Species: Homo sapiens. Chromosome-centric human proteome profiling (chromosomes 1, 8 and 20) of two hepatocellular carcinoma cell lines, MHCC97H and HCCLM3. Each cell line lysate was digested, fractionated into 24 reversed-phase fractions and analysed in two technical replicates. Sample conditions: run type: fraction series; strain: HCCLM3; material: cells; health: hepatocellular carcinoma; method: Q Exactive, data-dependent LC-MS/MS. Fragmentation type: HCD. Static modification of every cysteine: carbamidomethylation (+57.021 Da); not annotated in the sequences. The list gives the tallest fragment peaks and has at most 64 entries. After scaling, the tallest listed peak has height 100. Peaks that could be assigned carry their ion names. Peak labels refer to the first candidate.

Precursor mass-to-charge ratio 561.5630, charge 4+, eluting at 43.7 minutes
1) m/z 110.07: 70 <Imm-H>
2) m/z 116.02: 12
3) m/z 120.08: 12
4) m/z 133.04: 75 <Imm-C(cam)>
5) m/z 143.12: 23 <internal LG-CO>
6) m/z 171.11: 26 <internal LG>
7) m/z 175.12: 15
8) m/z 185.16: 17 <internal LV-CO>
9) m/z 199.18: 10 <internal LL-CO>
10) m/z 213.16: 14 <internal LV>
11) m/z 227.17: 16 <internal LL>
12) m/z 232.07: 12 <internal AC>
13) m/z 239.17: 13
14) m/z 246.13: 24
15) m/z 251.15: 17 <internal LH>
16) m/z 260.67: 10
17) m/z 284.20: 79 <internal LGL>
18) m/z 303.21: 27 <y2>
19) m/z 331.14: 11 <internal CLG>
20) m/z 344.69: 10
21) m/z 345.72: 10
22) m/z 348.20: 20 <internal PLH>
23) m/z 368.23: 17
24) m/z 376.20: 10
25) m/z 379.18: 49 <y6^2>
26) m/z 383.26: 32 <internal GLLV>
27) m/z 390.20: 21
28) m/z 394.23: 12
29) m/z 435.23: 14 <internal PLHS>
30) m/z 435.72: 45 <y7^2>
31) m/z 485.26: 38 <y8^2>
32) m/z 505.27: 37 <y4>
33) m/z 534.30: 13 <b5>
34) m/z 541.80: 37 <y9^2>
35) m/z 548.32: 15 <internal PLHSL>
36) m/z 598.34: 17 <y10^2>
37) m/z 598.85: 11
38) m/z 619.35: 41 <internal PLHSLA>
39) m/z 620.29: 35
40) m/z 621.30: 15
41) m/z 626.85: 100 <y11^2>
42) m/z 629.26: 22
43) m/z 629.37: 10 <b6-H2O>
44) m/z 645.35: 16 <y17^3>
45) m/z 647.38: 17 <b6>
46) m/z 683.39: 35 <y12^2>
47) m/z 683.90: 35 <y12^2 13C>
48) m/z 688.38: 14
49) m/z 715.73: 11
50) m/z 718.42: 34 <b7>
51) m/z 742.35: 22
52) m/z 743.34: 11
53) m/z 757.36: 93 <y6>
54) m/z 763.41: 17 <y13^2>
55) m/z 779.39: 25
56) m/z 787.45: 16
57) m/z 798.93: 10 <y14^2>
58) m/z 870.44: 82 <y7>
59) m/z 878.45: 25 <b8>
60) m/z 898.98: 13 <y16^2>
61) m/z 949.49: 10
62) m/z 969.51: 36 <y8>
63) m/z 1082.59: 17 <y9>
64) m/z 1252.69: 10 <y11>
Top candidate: VPLHSLACLGLLVLHDSDRK, almost certain, 99%
PTMs: only the fixed ones; Theoretical neutral mass: 2242.2256 Da; Backbone bonds with an ion: 14 of 19; Protein's organism: Homo sapiens; Neutral mass: 2242.223 Da; Order taken from the database: V1-L3, H15-D16, S17-D18, R19-K20